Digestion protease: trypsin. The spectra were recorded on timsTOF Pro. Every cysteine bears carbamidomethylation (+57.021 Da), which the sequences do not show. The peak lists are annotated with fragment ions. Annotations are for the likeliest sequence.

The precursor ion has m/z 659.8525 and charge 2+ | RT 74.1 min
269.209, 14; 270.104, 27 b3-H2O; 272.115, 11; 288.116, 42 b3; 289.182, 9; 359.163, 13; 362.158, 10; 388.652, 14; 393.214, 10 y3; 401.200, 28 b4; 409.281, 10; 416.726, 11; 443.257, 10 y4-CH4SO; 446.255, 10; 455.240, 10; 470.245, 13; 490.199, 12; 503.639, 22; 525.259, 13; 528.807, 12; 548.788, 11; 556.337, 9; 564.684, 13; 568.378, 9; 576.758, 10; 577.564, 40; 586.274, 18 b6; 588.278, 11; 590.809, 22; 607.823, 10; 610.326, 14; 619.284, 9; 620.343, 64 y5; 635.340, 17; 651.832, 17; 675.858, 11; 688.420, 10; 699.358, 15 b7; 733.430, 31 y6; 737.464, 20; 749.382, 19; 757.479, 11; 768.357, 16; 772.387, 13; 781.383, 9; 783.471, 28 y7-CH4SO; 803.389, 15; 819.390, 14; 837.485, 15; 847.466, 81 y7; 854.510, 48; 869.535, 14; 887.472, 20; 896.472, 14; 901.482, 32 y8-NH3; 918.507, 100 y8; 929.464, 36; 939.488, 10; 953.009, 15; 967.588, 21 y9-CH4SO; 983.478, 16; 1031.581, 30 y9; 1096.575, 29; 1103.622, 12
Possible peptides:
#1 DTALANIINM[+15.9949]VK (0.99)
PTMs: oxidation on M10 | Chemical formula: C56H99N15O19S | Monoisotopic mass: 1317.6962 Da | Error: -4.4 ppm | Intensity explained: 42% | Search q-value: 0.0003 | Precursor neutral mass: 1317.690 Da